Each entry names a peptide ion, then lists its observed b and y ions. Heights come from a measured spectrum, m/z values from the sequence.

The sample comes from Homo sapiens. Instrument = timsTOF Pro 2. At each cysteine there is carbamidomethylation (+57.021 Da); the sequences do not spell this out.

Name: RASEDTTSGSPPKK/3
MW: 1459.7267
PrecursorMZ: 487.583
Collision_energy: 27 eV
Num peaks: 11
372.261 50 y3
401.227 49 y8^2
444.220 50 b4
469.313 30 y4
556.345 31 y5
559.247 61 b5
613.367 100 y6
617.302 32 y12^2
660.295 37 b6
700.399 55 y7
992.428 13 b10

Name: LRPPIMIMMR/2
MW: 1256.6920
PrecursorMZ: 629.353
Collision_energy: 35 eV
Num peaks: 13
270.192 100 b2
367.245 32 b3
464.298 15 b4
550.284 24 y4
577.382 70 b5
681.324 13 y5
708.423 25 b6
794.409 67 y6
821.507 44 b7
891.461 49 y7
952.547 36 b8
988.514 67 y8
1083.588 28 b9

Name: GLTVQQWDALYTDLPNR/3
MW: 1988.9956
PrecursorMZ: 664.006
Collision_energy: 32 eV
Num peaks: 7
386.215 36 y3
499.287 40 b5
499.299 75 y4
715.373 100 y6
878.437 93 y7
928.452 14 b8
1062.558 30 y9

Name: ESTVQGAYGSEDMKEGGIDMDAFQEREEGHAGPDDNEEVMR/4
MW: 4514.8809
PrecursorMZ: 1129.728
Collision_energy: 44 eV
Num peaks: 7
318.130 100 b3
417.198 30 b4
545.257 26 b5
616.764 13 y11^2
713.804 47 y13^2
1104.463 74 y9
1158.501 12 y20^2

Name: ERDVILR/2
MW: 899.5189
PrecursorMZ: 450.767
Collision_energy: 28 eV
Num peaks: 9
286.151 21 b2
288.203 43 y2
401.178 9 b3
401.287 65 y3
500.246 62 b4
500.355 54 y4
613.330 100 b5
615.382 71 y5
726.414 10 b6

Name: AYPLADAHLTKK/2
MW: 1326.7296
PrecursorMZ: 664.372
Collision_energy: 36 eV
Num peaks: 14
235.108 28 b2
275.208 33 y2
332.160 35 b3
376.255 29 y3
445.245 13 b4
489.340 12 y4
516.282 74 b5
626.398 88 y5
697.436 77 y6
812.462 100 y7
883.500 54 y8
952.489 76 b9
996.584 41 y9
1093.636 89 y10

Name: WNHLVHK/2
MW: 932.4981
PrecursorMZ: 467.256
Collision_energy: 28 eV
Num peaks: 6
383.240 58 y3
438.188 54 b3
496.324 52 y4
551.273 72 b4
633.383 100 y5
650.341 69 b5

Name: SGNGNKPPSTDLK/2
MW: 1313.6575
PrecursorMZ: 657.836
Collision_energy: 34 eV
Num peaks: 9
260.197 90 y2
375.224 13 y3
430.168 27 b5
563.304 30 y5
660.356 26 y6
752.369 24 b8
757.409 100 y7
940.448 30 b10
999.547 12 y9

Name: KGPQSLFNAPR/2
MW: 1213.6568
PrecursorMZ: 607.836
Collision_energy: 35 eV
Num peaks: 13
272.172 48 y2
343.209 100 y3
457.252 57 y4
604.320 60 y5
611.351 48 b6
717.404 16 y6
804.436 67 y7
872.462 73 b8
932.495 12 y8
943.500 13 b9
1029.548 36 y9
1040.552 57 b10
1086.569 51 y10

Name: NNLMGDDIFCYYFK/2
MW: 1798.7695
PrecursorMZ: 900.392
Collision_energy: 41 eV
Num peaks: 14
229.093 40 b2
342.177 100 b3
457.245 43 y3
473.218 18 b4
620.308 30 y4
645.266 7 b6
780.339 37 y5
927.407 20 y6
1040.491 49 y7
1155.518 32 y8
1270.545 18 y9
1327.566 84 y10
1458.607 54 y11
1571.691 32 y12